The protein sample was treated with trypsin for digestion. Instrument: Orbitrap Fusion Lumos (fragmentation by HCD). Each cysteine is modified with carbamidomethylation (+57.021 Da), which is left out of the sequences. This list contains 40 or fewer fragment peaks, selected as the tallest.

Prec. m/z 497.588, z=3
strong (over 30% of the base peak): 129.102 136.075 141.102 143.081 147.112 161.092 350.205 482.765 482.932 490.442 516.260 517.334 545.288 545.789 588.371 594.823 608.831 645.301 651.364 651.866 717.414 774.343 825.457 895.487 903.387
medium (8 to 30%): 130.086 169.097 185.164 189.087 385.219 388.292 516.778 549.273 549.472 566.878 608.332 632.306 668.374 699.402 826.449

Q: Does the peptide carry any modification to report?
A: No modifications to list.

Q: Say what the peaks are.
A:
147.112  y1+
388.292  y3+
517.334  y4+
588.371  y5+
717.414  y6+
385.219  b3+
516.260  b4+
645.301  b5+
774.343  b6+
903.387  b7+
129.102  y1-H2O+
130.086  y1-NH3+
699.402  y6-H2O+
350.205  y6-H2O++

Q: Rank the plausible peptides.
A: VREMEEEAEKLK (firm)

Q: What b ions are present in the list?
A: b3, b4, b5, b6 and b7.

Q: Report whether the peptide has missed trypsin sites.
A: Number missed: 2, directly after R2 and K10.

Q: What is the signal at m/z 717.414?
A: The peak at m/z 717.414 is assigned to y6+, which represents the last 6 residues (EAEKLK), charge 1+.